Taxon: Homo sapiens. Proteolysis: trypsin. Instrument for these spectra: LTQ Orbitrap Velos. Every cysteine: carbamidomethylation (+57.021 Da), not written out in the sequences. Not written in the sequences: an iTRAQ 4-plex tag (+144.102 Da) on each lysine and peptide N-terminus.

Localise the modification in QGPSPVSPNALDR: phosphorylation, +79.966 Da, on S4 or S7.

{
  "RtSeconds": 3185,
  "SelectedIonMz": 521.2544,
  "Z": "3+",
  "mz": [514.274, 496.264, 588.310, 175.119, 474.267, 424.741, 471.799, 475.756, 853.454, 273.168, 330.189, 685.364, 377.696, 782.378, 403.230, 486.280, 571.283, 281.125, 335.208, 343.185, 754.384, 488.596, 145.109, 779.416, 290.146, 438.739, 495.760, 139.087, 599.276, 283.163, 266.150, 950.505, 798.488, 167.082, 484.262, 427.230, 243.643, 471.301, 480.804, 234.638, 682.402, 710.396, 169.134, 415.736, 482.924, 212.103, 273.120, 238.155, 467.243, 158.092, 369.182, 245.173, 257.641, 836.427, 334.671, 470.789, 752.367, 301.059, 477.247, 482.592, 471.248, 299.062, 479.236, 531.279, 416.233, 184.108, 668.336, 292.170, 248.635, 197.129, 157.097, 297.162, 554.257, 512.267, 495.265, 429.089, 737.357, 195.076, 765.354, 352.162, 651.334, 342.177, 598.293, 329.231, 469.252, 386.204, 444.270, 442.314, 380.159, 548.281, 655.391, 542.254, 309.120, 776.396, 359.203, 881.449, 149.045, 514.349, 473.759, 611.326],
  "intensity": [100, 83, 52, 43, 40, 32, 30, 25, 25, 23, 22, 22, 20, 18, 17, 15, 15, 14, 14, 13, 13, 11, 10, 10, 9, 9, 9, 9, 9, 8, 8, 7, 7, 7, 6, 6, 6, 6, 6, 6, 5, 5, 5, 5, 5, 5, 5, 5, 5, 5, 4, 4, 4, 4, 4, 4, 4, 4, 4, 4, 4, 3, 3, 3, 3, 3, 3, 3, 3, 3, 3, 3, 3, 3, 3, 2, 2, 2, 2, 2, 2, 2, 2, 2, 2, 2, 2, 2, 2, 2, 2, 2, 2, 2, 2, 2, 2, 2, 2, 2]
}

The modification is placed on S7, which gives QGPSPVS[Phospho]PNALDR. The modification must be on S7, not on S4, to fit b4 at 514.274, b5 at 611.326 and b6 at 710.396.

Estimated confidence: 0.99
Interpreted peaks: 145.109 (cleaved tag); 158.092 (y1-NH3); 169.134 (int(PV-CO)); 175.119 (y1); 184.108 (int(PN-CO)); 197.129 (int(PV)); 212.103 (int(PN)); 245.173 (a1); 273.120 (y2-NH3); 273.168 (b1); 290.146 (y2); 330.189 (b2); 334.671 (y6-NH3²⁺); 343.185 (y6²⁺); 377.696 (y7-H3PO4²⁺); 386.204 (y3-NH3); 403.230 (y3); 474.267 (y4); 475.756 (y9-H3PO4²⁺); 486.280 (a4); 488.596 (precursor-H3PO4³⁺); 496.264 (b4-H2O); 514.274 (b4); 571.283 (y5-NH3); 588.310 (y5); 611.326 (b5); 668.336 (y6-NH3); 682.402 (a6); 685.364 (y6); 710.396 (b6); 754.384 (y7-H3PO4); 779.416 (b7-H3PO4); 853.454 (y8-H3PO4); 950.505 (y9-H3PO4)